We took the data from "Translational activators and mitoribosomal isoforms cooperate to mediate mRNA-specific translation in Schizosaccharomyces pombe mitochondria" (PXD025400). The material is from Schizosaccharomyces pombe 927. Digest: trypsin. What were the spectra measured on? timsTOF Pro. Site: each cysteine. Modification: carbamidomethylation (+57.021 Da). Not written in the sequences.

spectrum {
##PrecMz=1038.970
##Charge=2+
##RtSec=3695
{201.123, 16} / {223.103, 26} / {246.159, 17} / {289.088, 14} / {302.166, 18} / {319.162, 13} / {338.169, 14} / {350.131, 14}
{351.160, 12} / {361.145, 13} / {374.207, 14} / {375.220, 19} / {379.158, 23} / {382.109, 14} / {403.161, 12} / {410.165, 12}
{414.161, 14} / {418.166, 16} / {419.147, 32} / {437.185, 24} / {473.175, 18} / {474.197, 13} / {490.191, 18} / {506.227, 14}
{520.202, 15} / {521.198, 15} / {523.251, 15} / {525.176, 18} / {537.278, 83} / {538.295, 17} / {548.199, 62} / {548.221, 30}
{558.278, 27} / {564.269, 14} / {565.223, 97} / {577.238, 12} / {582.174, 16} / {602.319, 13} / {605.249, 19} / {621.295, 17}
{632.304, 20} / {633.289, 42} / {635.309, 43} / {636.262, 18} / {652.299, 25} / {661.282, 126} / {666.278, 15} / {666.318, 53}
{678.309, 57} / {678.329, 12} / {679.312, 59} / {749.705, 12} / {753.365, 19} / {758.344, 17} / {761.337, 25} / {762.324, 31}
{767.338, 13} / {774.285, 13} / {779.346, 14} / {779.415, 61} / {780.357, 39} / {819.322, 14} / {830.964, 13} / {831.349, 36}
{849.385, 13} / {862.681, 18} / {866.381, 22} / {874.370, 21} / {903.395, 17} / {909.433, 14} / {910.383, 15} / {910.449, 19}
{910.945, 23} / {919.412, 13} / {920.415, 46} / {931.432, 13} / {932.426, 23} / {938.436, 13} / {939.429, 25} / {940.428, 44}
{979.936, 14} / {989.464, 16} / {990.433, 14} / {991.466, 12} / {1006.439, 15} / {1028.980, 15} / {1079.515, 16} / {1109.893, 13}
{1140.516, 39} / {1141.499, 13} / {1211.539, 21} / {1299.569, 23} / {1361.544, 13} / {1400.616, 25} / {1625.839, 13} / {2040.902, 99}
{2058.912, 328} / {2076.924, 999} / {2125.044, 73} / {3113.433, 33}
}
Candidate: QSYGEITSASNCLEYQAR
Confidence: high, 99%
Modified residues: only the fixed ones
Elemental formula: C86H133N25O33S
Calculated monoisotopic mass: 2075.9218 Da
Explained intensity: 50%
Cleavages seen: 12 of 17
Protein match: Serine--tRNA ligase, mitochondrial (dia4, Q9UTB2)
Residues: 400-417
Protein's organism: Schizosaccharomyces pombe
Observed mass: 2075.925 Da
Order not shown by the fragments: Q1-S2, G4-E5, S10-N11, Y15-Q16, A17-R18
Matched peaks: 2076.924 (p) | 661.282 (b(6)-NH3) | 565.223 (b(5)) | 537.278 (y(4)) | 548.199 (b(5)-NH3) | 779.415 (y(6)) | 678.309 (b(6)) | 666.318 (y(5)) | 920.415 (b(9)-NH3) | 1140.516 (y(9)) | 762.324 (b(7)-NH3) | 761.337 (b(7)-H2O) | 939.429 (y(7)) | 379.158 (b(3)) | 866.381 (b(8)) | 1211.539 (y(10)) | 246.159 (y(2)) | 418.166 (b(4)-H2O) | 1006.439 (b(10)-H2O) | 350.131 (internal-YGE) | 779.346 (b(7)) | 361.145 (b(3)-H2O) | 919.412 (b(9)-H2O) | 931.432 (y(16)²⁺) | 403.161 (internal-CLE) | 351.160 (a(3))